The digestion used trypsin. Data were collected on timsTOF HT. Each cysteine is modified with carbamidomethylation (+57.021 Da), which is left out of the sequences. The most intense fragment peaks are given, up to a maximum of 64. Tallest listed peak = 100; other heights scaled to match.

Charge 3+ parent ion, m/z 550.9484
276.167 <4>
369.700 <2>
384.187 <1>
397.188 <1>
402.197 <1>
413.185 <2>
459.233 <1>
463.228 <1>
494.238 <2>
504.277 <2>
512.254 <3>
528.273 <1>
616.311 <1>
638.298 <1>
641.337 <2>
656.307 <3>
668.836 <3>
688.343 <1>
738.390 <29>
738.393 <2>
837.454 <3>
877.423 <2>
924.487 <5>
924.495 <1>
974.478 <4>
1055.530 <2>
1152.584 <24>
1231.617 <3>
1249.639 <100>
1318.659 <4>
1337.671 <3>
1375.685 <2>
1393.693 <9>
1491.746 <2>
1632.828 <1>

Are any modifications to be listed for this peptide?
No, none to report.

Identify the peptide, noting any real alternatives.
ASVGSPPMSVPHLDTR
Assignment confidence: 99%

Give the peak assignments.
y2 (276.17), y4 (504.28), y5 (641.34), y6 (738.39), y6²⁺ (369.70), y7 (837.45), y8 (924.49), y9 (1055.53), y9²⁺ (528.27), y10 (1152.58), y11 (1249.64), y12²⁺ (668.84), y13 (1393.69), b5 (402.20), b14 (1375.69), b14²⁺ (688.34), y11-H2O (1231.62), y11-H2O²⁺ (616.31), y12-H2O (1318.66), b5-H2O (384.19), int. SPPM (413.19), int. PHLD (463.23), int. PPMSV (512.25)

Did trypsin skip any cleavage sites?
None.

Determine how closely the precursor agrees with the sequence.
The mass error is +2.3 ppm, as the calculated m/z is 550.9471.

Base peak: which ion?
m/z 1249.639 is y11: the last 11 residues (PPMSVPHLDTR), charge 1+.